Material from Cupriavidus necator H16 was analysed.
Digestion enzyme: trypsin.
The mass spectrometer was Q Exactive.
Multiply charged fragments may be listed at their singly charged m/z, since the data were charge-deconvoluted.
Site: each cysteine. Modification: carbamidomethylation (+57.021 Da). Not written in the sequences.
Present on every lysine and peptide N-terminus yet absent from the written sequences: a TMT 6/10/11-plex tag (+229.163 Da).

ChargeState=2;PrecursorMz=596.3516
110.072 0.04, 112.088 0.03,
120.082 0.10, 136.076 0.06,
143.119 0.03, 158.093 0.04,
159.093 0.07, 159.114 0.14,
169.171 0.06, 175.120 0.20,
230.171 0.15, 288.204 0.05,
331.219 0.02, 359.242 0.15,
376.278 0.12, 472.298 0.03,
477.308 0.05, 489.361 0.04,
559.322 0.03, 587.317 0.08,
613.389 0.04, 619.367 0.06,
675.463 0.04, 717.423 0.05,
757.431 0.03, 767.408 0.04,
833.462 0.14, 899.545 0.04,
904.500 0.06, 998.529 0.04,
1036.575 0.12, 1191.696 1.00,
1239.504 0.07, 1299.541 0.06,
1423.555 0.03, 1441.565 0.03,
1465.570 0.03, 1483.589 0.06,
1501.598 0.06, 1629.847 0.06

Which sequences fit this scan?
ELFVDALR
Assignment confidence: 98%

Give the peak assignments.
y1 175.120
y2 288.204
y3 359.242
b2 472.298
b3 619.367
b5 833.462
b6 904.500
y1-NH3 158.093
a1 331.219
p 1191.696
imm R-NH3 112.088
imm F 120.082
whole tag 230.171